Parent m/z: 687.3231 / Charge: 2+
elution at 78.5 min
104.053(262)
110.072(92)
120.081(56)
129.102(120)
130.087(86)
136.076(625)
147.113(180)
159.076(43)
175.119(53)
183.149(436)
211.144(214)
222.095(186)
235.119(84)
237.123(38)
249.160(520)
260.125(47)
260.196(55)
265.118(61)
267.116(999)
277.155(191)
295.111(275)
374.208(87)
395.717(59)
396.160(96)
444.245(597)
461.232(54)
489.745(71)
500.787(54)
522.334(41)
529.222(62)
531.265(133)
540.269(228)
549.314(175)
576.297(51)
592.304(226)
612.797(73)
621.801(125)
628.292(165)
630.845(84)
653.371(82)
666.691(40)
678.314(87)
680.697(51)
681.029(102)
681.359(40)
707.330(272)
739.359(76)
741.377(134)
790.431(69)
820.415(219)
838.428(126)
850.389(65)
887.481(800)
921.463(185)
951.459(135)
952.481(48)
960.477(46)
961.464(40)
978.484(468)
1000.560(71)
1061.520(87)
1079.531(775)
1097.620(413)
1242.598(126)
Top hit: MYTGTLDCWRK
Posterior probability: 0.99
Precursor error: +3.5 ppm
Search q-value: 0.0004
Cleavage: one end was not made by the enzyme
Fragment annotation:
| m/z | ion |
|---|---|
| 104.053 | M immonium |
| 129.102 | y1-H2O |
| 130.087 | y1-NH3 |
| 136.076 | Y immonium |
| 147.113 | y1 |
| 159.076 | int. TG |
| 237.123 | int. YT-CO |
| 260.125 | int. TGT |
| 265.118 | int. YT |
| 267.116 | a2 |
| 295.111 | b2 |
| 396.160 | b3 |
| 461.232 | y7^2+ |
| 489.745 | y8^2+ |
| 531.265 | y9-H2O^2+ |
| 540.269 | y9^2+ |
| 592.304 | y4 |
| 612.797 | y10-H2O^2+ |
| 621.801 | y10^2+ |
| 678.314 | prec-H2O^2+ |
| 707.330 | y5 |
| 820.415 | y6 |
| 921.463 | y7 |
| 960.477 | y8-H2O |
| 961.464 | y8-NH3 |
| 978.484 | y8 |
| 1061.520 | y9-H2O |
| 1079.531 | y9 |
| 1242.598 | y10 |

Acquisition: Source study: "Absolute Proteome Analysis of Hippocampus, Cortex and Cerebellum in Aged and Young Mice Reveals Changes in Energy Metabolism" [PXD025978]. Taxonomy: Mus musculus. The sample: strain: C57BL/10J; extract: SDS lysate, MED FASP LysC and trypsin digest. Digest: trypsin. MS instrument: Q Exactive HF | fragmentation: HCD.